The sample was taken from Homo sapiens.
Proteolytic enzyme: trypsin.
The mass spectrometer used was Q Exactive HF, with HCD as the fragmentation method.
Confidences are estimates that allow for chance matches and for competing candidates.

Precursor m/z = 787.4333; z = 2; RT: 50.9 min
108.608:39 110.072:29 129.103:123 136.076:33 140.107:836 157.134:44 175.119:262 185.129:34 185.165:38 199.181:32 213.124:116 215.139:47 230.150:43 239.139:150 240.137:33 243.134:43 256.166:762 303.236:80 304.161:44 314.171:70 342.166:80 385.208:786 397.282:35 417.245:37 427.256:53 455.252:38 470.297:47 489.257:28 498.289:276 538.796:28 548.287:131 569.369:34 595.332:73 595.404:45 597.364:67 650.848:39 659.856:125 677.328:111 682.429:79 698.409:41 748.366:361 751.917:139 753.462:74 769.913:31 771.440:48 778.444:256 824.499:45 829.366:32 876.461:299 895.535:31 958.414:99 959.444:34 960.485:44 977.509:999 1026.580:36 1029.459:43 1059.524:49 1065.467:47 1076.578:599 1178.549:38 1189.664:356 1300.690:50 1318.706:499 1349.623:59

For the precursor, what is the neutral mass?
The m/z less the proton mass (1.00728), all multiplied by 2, is 1572.852 Da.

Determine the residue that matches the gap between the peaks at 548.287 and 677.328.
The separation is 129.041, consistent with glutamate (E) at residue mass 129.043.

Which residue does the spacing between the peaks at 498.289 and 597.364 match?
Between the peaks lies a gap of 99.075, matching valine (V), for which the residue mass is 99.068.

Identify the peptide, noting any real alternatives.
AK[+56.0262]ELVTKAEMLER
Confidence in the match: 0.90
Next best: n/a

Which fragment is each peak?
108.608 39 none
110.072 29 none
129.103 123 none
136.076 33 none
140.107 836 none
157.134 44 none
175.119 262 y1
185.129 34 none
185.165 38 none
199.181 32 none
213.124 116 none
215.139 47 internal-EL-CO
230.150 43 internal-TK
239.139 150 b2-NH3
240.137 33 none
243.134 43 internal-EL
256.166 762 b2
303.236 80 none
304.161 44 y2
314.171 70 internal-K[+56.0262]E
342.166 80 none
385.208 786 b3
397.282 35 none
417.245 37 y3
427.256 53 internal-K[+56.0262]EL
455.252 38 none
470.297 47 a4
489.257 28 y8++
498.289 276 b4
538.796 28 y9++
548.287 131 y4
569.369 34 a5
595.332 73 y10++
595.404 45 none
597.364 67 b5
650.848 39 y11-H2O++
659.856 125 y11++
677.328 111 y5
682.429 79 none
698.409 41 b6
748.366 361 y6
751.917 139 y12++
753.462 74 none
769.913 31 none
771.440 48 none
778.444 256 none
824.499 45 none
829.366 32 none
876.461 299 y7
895.535 31 none
958.414 99 none
959.444 34 none
960.485 44 y8-NH3
977.509 999 y8
1026.580 36 b9
1029.459 43 none
1059.524 49 none
1065.467 47 none
1076.578 599 y9
1178.549 38 none
1189.664 356 y10
1300.690 50 y11-H2O
1318.706 499 y11
1349.623 59 none

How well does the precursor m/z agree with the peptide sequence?
m/z calculated: 787.4345. Resulting error: -1.6 ppm.

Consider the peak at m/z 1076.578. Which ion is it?
m/z 1076.578 is labelled y9, which refers to the last 9 residues (VTKAEMLER), charge 1+.

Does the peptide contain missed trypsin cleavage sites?
Yes, 1; the enzyme did not cut after K7.